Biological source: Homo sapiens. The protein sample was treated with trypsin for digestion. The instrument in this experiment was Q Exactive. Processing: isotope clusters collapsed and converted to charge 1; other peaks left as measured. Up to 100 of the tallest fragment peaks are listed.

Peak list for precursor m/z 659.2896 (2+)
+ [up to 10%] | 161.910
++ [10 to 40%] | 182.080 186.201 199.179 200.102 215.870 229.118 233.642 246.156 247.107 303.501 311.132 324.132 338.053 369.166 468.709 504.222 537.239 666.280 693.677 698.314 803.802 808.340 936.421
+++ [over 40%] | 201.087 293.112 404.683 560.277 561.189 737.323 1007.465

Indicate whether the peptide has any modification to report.
Modifications to report: none.

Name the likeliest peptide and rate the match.
1) GHENVEAAQAEY [0.99]

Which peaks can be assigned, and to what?
182.080: y1, 324.132: b3, 537.239: b5, 666.280: b6, 737.323: b7, 369.166: b7 2+, 404.683: b8 2+, 936.421: b9, 468.709: b9 2+, 1007.465: b10, 504.222: b10 2+, 293.112: y2-H2O, 200.102: internal AQ, 201.087: internal EA, 229.118: internal VE